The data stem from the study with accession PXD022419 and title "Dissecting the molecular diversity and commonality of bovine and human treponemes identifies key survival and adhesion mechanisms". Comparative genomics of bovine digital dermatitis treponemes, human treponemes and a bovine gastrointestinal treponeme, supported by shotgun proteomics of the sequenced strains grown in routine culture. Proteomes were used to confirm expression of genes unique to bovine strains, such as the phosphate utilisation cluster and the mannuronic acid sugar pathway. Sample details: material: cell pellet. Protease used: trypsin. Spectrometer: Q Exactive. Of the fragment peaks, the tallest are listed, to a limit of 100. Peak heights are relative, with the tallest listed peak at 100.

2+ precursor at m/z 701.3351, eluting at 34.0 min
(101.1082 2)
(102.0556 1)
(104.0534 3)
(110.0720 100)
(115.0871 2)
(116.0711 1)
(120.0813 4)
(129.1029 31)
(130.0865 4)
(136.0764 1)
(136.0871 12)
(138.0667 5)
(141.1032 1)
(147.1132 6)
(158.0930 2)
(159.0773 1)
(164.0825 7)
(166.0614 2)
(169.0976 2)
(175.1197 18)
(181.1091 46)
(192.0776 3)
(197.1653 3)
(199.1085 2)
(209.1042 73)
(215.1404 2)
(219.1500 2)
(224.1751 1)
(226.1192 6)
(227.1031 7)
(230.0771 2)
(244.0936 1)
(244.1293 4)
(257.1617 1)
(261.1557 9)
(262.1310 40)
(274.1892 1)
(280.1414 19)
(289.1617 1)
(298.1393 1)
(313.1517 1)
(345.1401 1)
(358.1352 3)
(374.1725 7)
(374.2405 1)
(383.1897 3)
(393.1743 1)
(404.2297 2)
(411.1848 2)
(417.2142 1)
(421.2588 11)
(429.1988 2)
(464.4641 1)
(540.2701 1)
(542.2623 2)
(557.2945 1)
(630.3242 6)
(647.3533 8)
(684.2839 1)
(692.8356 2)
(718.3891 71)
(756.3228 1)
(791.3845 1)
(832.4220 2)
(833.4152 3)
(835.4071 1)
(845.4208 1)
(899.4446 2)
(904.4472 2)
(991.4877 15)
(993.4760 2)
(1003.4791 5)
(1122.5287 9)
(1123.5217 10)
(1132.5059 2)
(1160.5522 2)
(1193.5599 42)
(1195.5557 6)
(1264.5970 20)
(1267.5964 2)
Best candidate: HAAMSADAPEFVR
Confidence: high
Calculated monoisotopic mass: 1400.6507 Da | Precursor mass error: +3.5 ppm | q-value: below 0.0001 | Order taken from the database: P9-E10
Matched peaks: 175.1197: y1, 274.1892: y2, 421.2588: y3, 647.3533: y5, 718.3891: y6, 833.4152: y7, 417.2142: y7++, 904.4472: y8, 991.4877: y9, 1122.5287: y10, 1193.5599: y11, 1264.5970: y12, 209.1042: b2, 280.1414: b3, 411.1848: b4, 684.2839: b7, 158.0930: y1-NH3, 257.1617: y2-NH3, 404.2297: y3-NH3, 630.3242: y5-NH3, 262.1310: b3-H2O, 393.1743: b4-H2O, 181.1091: a2, 383.1897: a4, 141.1032: int(AP-CO), 159.0773: int(SA), 169.0976: int(AP), 199.1085: int(PE-CO), 227.1031: int(PE), 298.1393: int(APE), 345.1401: int(SADA), 374.1725: int(PEF), 102.0556: immonium E, 104.0534: immonium M, 110.0720: immonium H, 120.0813: immonium F